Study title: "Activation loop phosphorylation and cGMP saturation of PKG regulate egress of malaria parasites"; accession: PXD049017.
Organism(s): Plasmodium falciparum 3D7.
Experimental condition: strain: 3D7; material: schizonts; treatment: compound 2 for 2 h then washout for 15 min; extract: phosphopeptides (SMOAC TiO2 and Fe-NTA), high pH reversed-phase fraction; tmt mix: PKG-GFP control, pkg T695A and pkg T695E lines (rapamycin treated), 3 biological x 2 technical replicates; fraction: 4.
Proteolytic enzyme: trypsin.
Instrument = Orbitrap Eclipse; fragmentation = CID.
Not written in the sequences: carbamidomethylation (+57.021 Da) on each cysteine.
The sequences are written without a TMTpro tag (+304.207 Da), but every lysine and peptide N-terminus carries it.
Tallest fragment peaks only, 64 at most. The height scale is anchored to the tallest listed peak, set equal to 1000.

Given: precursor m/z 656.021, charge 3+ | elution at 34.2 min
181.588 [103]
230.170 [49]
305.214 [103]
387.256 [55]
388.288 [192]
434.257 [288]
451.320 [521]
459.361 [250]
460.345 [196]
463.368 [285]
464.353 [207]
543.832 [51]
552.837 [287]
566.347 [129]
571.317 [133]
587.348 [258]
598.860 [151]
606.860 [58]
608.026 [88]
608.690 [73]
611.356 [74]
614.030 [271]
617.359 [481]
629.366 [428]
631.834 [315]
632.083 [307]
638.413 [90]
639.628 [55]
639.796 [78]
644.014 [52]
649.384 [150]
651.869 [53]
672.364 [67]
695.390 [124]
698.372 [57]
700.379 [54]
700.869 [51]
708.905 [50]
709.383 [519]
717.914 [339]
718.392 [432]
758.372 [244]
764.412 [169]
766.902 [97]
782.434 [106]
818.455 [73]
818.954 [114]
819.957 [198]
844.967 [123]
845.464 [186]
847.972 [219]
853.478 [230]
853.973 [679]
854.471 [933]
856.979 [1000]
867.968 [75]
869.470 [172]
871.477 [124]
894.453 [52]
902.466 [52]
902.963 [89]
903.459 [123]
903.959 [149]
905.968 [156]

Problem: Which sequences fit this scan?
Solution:
1. EHTKS[+79.9663]EDK: 99%

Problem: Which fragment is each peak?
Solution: whole tag 305.214, b1 434.257, y1 451.320, b4-H2O^2+ 543.832, b4^2+ 552.837, y2 566.347, b2 571.317, b5-H3PO4^2+ 587.348, y5-H3PO4^2+ 598.860, y6-H3PO4^2+ 649.384, b6-H3PO4^2+ 651.869, b3 672.364, y3 695.390, y6^2+ 698.372, b7-H3PO4^2+ 709.383, y7-H3PO4^2+ 717.914, b7^2+ 758.372, y4-H3PO4 764.412, y7^2+ 766.902